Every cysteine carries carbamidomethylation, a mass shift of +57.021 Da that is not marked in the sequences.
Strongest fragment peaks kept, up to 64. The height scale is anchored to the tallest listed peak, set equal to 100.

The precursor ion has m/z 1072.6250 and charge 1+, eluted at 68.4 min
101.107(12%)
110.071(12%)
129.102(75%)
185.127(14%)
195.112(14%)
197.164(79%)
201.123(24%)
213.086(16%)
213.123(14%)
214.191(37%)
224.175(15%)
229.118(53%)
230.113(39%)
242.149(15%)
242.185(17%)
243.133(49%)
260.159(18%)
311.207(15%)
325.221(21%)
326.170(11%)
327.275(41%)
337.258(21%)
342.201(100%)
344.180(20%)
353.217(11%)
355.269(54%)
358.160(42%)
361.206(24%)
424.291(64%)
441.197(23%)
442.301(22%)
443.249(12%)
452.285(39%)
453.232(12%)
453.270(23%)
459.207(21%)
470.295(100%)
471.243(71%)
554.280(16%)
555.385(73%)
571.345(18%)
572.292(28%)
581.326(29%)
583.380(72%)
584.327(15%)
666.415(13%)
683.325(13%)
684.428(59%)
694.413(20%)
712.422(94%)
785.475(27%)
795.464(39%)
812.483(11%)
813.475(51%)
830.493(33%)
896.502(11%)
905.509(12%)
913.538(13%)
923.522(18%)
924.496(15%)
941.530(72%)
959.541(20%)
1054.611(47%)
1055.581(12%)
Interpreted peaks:
y2 +QL	260.159
y3 +T	361.206
b2 +KI	242.185
b3 +L	355.269
b4 +D	470.295
b5 +L	583.380
b6 +E	712.422
b7 +T	813.475
b8 +Q	941.530
y2-H2O	242.149
b4-H2O	452.285
b4-NH3	453.270
b6-H2O	694.413
b7-H2O	795.464
b8-H2O	923.522
b8-NH3	924.496
a1	101.107
a2	214.191
a3	327.275
a4	442.301
a5	555.385
a6	684.428
a7	785.475
a8	913.538
parent-H2O	1054.611
int LET-H2O	326.170
int ILD	342.201
int LET	344.180
int DLE	358.160
int DLET	459.207
int LDLE	471.243
Peptide candidates:
  KILDLETQL: 0.99
Modifications: none | Calculated mass: 1071.6176 Da | Intensity explained: 61% | Order not shown by the fragments: K1-I2

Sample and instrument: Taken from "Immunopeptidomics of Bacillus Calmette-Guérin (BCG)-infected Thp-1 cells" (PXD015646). Recorded for this sample: organism: Homo sapiens infected with Mycobacterium bovis BCG; strain: THP-1; material: macrophage-like cells (PMA-differentiated); treatment: infection with BCG-GFP; extract: HLA class I-bound peptides (W6/32 immunoprecipitation); fraction: pooled even HPLC fractions. The samples were not digested with a protease. MS instrument: Orbitrap Fusion Lumos.